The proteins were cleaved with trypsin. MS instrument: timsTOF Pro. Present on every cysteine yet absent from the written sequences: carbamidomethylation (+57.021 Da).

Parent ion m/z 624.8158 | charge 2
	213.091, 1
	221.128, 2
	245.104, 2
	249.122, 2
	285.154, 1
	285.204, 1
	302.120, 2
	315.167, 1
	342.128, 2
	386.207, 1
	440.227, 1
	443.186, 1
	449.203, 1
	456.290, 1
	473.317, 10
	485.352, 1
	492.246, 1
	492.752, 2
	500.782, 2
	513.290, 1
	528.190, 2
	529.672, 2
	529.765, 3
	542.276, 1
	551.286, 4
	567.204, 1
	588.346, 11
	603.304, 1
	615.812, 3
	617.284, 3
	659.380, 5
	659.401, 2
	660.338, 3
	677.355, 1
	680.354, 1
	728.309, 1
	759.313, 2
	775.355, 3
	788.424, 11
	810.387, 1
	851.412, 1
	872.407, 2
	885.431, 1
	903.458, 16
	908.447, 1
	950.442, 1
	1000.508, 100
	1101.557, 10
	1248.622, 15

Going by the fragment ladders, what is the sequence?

The precursor appears at m/z 624.8158 with charge 2+; its neutral mass is 1247.617 Da.

y ladder from the C-terminus, baseline water + proton = 19.018:
y 473.317: +454.299 = an unread stretch
y 588.346: +115.029 = D
y 659.380: +71.034 = A
y 788.424: +129.044 = E
y 903.458: +115.034 = D
y 1000.508: +97.050 = P
y 1101.557: +101.049 = T
End of the y ladder to MH+: 147.07 = F

These singly charged ions give only part of the sequence: FTPDEAD[454.299 Da].

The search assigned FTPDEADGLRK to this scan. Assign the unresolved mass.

454.299 = GLRK (calculated 454.302)
Total: 1247.615 Da calculated, 1247.617 Da from the precursor.

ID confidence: 0.99
Matched peaks: 221.128 [a2], 249.122 [b2], 285.204 [y2-H2O], 342.128 [int. PDE], 386.207 [y7-NH3^2], 443.186 [b4-H2O], 456.290 [y4-NH3], 473.317 [y4], 492.246 [y9-NH3^2], 492.752 [y9-NH3^2 isotope], 528.190 [int. PDEAD], 542.276 [y10-H2O^2], 551.286 [y10^2], 588.346 [y5], 615.812 [prec-H2O^2], 659.380 [y6], 788.424 [y7], 885.431 [y8-H2O], 903.458 [y8], 1000.508 [y9], 1101.557 [y10], 1248.622 [prec]